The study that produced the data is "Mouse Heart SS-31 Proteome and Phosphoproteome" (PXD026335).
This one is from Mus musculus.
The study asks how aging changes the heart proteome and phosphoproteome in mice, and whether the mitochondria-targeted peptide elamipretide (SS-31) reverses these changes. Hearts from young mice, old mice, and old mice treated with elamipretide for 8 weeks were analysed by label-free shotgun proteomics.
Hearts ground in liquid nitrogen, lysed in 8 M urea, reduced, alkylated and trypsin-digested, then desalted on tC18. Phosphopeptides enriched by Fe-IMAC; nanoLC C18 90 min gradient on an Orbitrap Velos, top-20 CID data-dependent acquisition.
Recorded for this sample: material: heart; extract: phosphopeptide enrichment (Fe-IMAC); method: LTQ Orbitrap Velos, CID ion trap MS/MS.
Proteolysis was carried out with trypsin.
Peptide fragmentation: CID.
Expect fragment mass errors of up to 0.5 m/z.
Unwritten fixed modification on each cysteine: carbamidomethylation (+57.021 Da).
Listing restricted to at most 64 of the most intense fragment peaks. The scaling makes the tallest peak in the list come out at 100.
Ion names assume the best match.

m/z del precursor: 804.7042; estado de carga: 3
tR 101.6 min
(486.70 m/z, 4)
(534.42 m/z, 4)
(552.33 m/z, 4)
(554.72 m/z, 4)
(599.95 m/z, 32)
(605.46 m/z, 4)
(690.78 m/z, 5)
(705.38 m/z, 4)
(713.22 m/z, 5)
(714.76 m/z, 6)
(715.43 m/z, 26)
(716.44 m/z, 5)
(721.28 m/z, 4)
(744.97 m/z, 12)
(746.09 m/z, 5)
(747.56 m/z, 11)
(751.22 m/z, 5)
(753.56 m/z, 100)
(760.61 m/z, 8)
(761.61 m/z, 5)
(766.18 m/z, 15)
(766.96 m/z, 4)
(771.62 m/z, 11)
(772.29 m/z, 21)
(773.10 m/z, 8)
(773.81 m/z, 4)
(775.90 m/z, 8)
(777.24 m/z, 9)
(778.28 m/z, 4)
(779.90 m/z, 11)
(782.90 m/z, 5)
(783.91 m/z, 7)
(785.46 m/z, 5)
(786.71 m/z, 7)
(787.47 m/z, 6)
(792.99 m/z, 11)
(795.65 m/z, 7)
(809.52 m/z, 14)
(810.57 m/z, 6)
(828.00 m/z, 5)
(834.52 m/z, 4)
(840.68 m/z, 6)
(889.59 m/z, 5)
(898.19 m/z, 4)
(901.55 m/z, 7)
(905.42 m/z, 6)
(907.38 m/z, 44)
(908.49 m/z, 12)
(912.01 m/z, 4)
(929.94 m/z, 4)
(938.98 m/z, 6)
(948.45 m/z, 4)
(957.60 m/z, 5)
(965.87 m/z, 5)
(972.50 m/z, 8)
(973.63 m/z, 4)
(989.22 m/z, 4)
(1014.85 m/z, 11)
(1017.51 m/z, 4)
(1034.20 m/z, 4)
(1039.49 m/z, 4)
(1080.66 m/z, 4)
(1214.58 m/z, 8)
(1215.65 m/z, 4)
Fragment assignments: {"552.33": "y4", "599.95": "y10 2+", "715.43": "y5", "716.44": "y5 isotope", "747.56": "b14-H2O 2+", "753.56": "y13 2+", "772.29": "parent-H3PO4 3+", "809.52": "b8-H3PO4", "810.57": "b8-H3PO4 isotope", "901.55": "y7", "907.38": "b8 or y16 2+", "972.50": "y8", "973.63": "y8 isotope", "1214.58": "b11", "1215.65": "b11 isotope"}
Best candidate: SLAM[Oxidation]T[Phospho]PPLPPLPEASVYDM[Oxidation]DR (more likely than not, 65%) or S[Phospho]LAM[Oxidation]TPPLPPLPEASVYDM[Oxidation]DR (less likely, 25%)
The peaks do not settle the modification site.
From protein: Sorbin and SH3 domain containing 1 (Sorbs1, A0A5F8MPJ2) | Position in protein: 904-924 | Taxon: Mus musculus